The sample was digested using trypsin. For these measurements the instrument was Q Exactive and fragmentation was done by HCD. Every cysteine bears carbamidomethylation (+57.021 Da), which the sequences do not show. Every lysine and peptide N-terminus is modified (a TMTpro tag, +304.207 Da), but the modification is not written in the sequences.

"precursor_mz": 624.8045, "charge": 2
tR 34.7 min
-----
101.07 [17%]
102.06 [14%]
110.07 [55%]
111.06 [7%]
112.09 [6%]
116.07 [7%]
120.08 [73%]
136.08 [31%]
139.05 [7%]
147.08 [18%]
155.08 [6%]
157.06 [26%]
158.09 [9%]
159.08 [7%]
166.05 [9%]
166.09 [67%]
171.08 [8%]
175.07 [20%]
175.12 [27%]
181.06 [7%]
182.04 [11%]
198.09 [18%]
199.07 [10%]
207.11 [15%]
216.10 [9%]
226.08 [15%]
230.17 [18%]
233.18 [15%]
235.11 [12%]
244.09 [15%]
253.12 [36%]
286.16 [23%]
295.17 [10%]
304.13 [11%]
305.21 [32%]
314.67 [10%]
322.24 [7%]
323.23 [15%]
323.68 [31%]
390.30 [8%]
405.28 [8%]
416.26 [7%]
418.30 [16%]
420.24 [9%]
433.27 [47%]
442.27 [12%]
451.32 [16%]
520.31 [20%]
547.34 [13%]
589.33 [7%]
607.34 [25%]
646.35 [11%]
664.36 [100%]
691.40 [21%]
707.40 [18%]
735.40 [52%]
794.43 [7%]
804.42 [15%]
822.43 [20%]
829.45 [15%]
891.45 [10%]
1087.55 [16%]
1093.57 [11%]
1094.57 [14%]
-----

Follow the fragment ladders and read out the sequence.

For precursor m/z 624.8045 and charge 2+: neutral mass 1247.594 Da.

b ladder from the N-terminus, baseline proton = 1.007:
b1 433.27: +432.26 = Q with the terminal +304.21
b2 520.31: +87.04 = S
b3 607.34: +87.03 = S
b4 664.36: +57.02 = G
b5 735.40: +71.04 = A
b6 822.43: +87.03 = S
Last b ion to whole peptide (MH+, less water): 408.16 = a gap of unknown composition

Together the steps give QSSGAS[gap 408.16], with each open stretch written as its mass.

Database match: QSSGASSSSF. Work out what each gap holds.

SSSF weighs 408.164, for the gap of 408.16.
The whole peptide comes to 1247.595 Da, against 1247.594 measured.

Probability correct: 0.99
Ions assigned:
Imm-Q	101.07
Imm-F	120.08
internal SS-CO	147.08
internal SS-H2O	157.06
internal AS	159.08
y1	166.09
internal SS	175.07
internal SGA-H2O	198.09
internal SGA	216.10
y2-H2O	235.11
y2	253.12
tag ion	305.21
a1	405.28
b1	433.27
b2	520.31
b3-H2O	589.33
b3	607.34
b4-H2O	646.35
b4	664.36
a5	707.40
b5	735.40
a6	794.43
b6-H2O	804.42
b6	822.43
b7-H2O	891.45